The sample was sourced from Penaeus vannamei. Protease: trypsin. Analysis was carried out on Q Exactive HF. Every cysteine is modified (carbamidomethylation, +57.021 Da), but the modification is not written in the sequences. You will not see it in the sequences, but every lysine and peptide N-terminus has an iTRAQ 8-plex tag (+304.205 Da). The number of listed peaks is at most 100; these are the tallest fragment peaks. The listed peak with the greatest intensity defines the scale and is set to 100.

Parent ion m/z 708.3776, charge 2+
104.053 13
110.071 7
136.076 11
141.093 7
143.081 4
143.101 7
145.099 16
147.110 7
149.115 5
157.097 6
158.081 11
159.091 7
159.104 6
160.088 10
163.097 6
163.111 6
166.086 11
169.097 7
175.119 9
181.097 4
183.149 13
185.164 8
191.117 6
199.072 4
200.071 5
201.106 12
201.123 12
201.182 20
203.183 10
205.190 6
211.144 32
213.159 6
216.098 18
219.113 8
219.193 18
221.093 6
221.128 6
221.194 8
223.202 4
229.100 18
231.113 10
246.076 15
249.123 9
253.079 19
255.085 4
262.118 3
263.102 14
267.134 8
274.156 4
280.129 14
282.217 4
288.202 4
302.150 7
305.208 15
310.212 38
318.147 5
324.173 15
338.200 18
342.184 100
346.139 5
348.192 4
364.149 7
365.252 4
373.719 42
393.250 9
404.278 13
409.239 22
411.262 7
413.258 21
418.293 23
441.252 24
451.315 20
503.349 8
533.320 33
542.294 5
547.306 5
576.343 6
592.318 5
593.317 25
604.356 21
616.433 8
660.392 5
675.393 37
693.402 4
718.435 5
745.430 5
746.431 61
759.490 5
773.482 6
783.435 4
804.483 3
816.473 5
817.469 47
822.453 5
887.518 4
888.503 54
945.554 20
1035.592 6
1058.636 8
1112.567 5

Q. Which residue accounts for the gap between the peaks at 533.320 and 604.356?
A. The gap equals 71.036 and corresponds to alanine (A), which has a residue mass of 71.037.

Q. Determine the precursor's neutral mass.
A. 1414.741 Da, the result of (m/z minus 1.00728) times 2.

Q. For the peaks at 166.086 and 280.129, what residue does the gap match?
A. The residue matching the gap of 114.043 is asparagine (N), residue mass 114.043.

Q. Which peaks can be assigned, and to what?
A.
y1: 166.086
y2: 280.129
b1: 418.293
b2: 533.320
b3: 604.356
b4: 675.393
b5: 746.431
b6: 817.469
b7: 888.503
y2-H2O: 262.118
y2-NH3: 263.102
y3-NH3: 364.149
a5: 718.435
whole tag: 305.208

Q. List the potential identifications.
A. IDAAAAAFTNF, very high

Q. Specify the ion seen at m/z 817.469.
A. It is b6 at m/z 817.469: the first 6 residues (IDAAAA), charge 1+.

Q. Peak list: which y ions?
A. y1 and y2.

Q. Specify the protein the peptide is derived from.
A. Apolipoprotein D (C7M84_012501, A0A423SYK6), residues 155 to 165.